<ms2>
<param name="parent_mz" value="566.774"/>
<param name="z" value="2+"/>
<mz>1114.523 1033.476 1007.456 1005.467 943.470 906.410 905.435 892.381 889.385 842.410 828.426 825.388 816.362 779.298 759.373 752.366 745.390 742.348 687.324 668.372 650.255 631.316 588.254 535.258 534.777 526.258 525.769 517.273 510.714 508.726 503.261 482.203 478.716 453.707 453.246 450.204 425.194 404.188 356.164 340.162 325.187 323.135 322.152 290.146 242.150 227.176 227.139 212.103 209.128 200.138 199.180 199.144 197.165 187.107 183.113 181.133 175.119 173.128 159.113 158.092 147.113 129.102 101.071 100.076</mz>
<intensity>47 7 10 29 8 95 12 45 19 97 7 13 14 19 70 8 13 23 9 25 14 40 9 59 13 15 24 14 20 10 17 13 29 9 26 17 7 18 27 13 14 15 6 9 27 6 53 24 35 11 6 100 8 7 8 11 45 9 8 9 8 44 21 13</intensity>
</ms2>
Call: [+26.0157]-VTM[+15.9949]QNLNDR
P(correct): 75%
Neutral mass: 1131.533 Da
Fragment annotation:
m/z 101.07: imm. Q
m/z 158.09: y1-NH3
m/z 175.12: y1
m/z 199.14: a2
m/z 209.13: b2-H2O
m/z 227.14: b2
m/z 290.15: y2
m/z 356.16: b3-H2O
m/z 404.19: y3
m/z 453.71: y7++
m/z 517.27: y4
m/z 534.78: p-CH4SO++
m/z 631.32: y5
m/z 742.35: y6-NH3
m/z 759.37: y6
m/z 825.39: b7-H2O
m/z 842.41: y7-CH4SO
m/z 889.39: y7-NH3
m/z 906.41: y7
m/z 1007.46: y8

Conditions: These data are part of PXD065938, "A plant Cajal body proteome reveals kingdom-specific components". The biological source of the sample is Nicotiana benthamiana. Conditions of this sample: material: leaf nuclear fractions and isolated Cajal bodies; extract: fluorescence-activated sorted nuclei and particles, crosslink reversed; method: label-free, Orbitrap Exploris 480, top20 HCD; pooled peak list. The protease used was trypsin. Note that fragments of known charge are reported as if singly charged.